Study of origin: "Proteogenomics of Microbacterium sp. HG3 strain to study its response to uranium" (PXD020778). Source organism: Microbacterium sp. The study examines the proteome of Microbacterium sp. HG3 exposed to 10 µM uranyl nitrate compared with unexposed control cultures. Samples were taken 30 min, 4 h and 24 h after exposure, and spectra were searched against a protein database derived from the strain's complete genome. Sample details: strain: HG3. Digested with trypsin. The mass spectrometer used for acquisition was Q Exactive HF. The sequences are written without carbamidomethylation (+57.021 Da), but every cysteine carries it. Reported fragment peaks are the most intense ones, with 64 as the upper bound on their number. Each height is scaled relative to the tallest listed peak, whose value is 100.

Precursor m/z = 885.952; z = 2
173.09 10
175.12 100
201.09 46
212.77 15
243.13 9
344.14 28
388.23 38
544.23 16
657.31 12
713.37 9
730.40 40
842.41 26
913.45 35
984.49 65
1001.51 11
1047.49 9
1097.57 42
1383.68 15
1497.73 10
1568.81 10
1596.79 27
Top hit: AEIDDLLAAEGRENVR (99%)
Matched intensity: 94%
Cleavages seen: 8 of 15
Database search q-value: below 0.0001
Observed mass: 1769.889 Da
Order taken from the database: A1-E2, I3-D5, A8-E10, G11-E13
Ions assigned: y1 = 175.12, y9-NH3 = 984.49, b2 = 201.09, y10-NH3 = 1097.57, y6 = 730.40, y3 = 388.23, y8-NH3 = 913.45, internal IDD = 344.14, b15 = 1596.79, y7-NH3 = 842.41, b5 = 544.23, b13 = 1383.68, b6 = 657.31, y9 = 1001.51, a2 = 173.09, b14 = 1497.73, internal EI = 243.13, y6-NH3 = 713.37